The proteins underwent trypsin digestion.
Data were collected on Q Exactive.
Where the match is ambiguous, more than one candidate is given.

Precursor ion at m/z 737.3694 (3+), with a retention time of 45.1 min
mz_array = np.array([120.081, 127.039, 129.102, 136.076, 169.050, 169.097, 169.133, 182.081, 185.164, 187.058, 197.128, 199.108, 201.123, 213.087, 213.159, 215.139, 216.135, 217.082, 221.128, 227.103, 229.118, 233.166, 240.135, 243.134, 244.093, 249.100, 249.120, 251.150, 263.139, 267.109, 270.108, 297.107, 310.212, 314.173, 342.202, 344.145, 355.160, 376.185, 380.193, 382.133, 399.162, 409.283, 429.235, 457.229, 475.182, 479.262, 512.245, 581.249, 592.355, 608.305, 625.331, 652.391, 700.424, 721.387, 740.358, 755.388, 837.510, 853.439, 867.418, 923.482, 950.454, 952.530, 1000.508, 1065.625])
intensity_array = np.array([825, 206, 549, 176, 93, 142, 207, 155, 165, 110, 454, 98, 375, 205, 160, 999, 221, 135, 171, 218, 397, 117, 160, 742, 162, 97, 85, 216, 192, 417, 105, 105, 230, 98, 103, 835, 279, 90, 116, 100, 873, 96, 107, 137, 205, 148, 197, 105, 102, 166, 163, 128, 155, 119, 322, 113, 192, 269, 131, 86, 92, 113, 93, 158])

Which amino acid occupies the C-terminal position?
Residue: asparagine (N).

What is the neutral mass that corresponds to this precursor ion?
The neutral mass is 2209.086 Da, from (m/z − 1.00728) × 3.

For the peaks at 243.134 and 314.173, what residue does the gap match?
Gap 71.039: alanine (A), residue mass 71.037.

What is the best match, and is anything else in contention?
LEASKPEPAADTFLDLLHEN
Confidence: 0.99

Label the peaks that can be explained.
ion	m/z
F immonium	120.081
a2	215.139
PAA internal	240.135
b2	243.134
y2-H2O	244.093
b3	314.173
LDL internal	342.202
PAAD internal	355.160
FLD internal	376.185
LHE internal	380.193
y3-NH3	382.133
y3	399.162
DLLH internal	479.262
y4	512.245
y5-NH3	608.305
y5	625.331
y6	740.358
b7	755.388
y7	853.439
b9	923.482
y8	1000.508

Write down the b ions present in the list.
b2, b3, b7 and b9.